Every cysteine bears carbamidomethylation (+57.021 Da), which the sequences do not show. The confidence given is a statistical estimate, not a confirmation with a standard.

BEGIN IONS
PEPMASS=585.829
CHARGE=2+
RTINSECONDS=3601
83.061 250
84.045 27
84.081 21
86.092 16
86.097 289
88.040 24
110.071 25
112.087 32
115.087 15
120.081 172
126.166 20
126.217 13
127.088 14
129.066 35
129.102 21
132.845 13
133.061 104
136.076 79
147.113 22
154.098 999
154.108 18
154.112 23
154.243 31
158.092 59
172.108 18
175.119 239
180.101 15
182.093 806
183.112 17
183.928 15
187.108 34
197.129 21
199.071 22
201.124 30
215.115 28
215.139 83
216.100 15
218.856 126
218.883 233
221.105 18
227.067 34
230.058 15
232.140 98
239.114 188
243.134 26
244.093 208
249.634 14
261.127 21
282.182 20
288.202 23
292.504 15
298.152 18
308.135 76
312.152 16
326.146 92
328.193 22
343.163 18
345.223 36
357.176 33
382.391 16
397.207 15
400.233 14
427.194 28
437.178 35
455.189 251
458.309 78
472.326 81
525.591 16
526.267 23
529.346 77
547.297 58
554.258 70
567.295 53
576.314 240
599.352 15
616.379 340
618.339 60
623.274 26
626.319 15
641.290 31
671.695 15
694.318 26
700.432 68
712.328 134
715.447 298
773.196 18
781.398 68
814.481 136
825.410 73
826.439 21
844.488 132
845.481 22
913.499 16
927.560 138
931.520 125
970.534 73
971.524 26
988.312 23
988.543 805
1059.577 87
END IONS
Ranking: {"DQLNDIALLR": "very strong"}
Formula: C50H87N15O17; Calculated mass: 1169.6404 Da; Share of listed intensity explained: 16%; Organism: Drosophila melanogaster; Residues whose order the peaks leave open: D1-Q2, D5-I6, A7-L8
Peak assignments: 84.045 immonium Q-NH3; 86.097 immonium L/I; 88.040 a1; 112.087 immonium R-NH3; 158.092 y1-NH3; 175.119 y1; 216.100 a2; 227.067 b2-NH3; 244.093 b2; 288.202 y2; 357.176 b3; 472.326 y4; 700.432 y6; 814.481 y7; 927.560 y8

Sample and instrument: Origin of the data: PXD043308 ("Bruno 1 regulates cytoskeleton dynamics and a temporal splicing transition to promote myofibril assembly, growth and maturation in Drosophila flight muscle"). Source species: Drosophila melanogaster. Dissected flight muscle (30 flies per sample) processed with iST kit (trypsin); peptides separated on 25 cm C18 nanoLC column, 100 min gradient; Q Exactive HF, data-dependent top-10 acquisition, label-free. Digestion enzyme: trypsin. Precursors were fragmented using HCD; instrument: Q Exactive HF.